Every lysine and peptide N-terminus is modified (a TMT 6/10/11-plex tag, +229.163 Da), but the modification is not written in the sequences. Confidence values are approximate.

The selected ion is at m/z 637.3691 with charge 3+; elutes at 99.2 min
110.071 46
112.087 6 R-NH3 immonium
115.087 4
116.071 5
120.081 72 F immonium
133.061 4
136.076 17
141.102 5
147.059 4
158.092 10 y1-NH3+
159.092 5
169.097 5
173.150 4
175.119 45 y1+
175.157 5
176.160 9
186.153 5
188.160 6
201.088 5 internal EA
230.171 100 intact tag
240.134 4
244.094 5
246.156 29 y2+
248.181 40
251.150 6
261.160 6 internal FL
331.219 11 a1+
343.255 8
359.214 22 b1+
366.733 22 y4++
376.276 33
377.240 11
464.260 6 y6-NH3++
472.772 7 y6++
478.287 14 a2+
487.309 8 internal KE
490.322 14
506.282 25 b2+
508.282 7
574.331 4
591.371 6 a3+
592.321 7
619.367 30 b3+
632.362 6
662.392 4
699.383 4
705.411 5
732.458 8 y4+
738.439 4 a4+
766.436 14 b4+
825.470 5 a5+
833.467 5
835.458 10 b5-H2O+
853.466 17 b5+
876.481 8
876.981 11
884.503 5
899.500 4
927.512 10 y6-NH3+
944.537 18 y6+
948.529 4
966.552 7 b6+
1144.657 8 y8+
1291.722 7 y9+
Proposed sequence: EFLFSLPDKEAR, probability 90%
Theoretical neutral mass: 1909.0715 Da
Cleavages seen: 9 of 11
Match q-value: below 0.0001
Protein: ATPase family AAA domain-containing protein 2 (ATAD2, Q6PL18)
Measured neutral mass: 1909.085 Da

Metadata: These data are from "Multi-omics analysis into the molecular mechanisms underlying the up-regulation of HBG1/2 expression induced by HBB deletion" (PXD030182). The sample originates from Homo sapiens. Conditions of this sample: strain: HUDEP2; material: cells; mixed conditions: wild type and HBB knockout. Enzyme used for proteolysis: trypsin. Note that the data were acquired on LTQ Orbitrap with HCD fragmentation.